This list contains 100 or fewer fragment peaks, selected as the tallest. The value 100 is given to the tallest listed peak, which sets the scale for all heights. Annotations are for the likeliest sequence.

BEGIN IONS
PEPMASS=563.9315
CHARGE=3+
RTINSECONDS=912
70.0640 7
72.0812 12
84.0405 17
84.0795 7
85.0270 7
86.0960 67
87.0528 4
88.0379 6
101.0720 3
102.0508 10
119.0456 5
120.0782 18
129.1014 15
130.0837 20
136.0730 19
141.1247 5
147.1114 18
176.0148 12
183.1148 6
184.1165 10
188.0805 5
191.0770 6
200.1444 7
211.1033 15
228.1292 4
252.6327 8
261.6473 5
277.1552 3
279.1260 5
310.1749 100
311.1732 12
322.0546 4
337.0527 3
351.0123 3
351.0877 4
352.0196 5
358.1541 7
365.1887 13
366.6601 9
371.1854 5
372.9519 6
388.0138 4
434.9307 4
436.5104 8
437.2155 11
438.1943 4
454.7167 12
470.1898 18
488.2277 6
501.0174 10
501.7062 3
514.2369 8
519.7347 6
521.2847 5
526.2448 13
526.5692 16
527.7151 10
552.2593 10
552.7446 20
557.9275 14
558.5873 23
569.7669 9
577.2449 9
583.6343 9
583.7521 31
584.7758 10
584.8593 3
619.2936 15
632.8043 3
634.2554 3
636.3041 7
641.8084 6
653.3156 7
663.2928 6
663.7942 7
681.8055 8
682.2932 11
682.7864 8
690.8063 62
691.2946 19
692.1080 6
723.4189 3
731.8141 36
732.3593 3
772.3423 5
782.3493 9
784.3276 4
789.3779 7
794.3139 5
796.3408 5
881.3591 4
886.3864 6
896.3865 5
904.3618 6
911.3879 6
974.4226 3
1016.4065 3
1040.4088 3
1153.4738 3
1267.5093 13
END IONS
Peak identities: 72.0812 = immonium V | 84.0795 = immonium K-NH3 | 86.0960 = immonium L/I | 88.0379 = immonium D | 129.1014 = y1-H2O | 130.0837 = y1-NH3 | 136.0730 = immonium Y | 147.1114 = y1 | 211.1033 = b2-NH3 | 228.1292 = b2 | 252.6327 = b4-NH3^2+ | 310.1749 = y2 | 365.1887 = b3 | 454.7167 = b7^2+ | 521.2847 = b4 | 557.9275 = parent-H2O^3+ | 583.7521 = b9^2+ | 653.3156 = y5 | 663.2928 = y10^2+ | 663.7942 = y10^2+ iso1 | 681.8055 = b11-H2O^2+ | 682.2932 = b11-NH3^2+ | 690.8063 = b11^2+ | 731.8141 = y11^2+ | 772.3423 = b12^2+ | 782.3493 = y6 | 911.3879 = y7
ID: LNHREEEEEVDYK
How sure: 99%
Mods: none; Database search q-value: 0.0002; From protein: Nuclear polyadenylated RNA-binding protein 4 (L484_020568, W9SBD2); Protein positions: 21-33; Precursor neutral mass: 1688.773 Da

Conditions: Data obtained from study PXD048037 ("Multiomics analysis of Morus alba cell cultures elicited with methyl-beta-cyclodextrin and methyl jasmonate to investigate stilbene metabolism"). The specimen is from Morus alba. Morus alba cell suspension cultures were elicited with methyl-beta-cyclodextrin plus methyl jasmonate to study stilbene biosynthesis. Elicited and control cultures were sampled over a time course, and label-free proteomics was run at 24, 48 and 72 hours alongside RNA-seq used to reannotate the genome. Experimental condition: material: suspension culture cells; extract: total protein, phenol extraction, tryptic digest. Digestion protease: trypsin. Measured on 6550 iFunnel Q-TOF LC/MS (CID).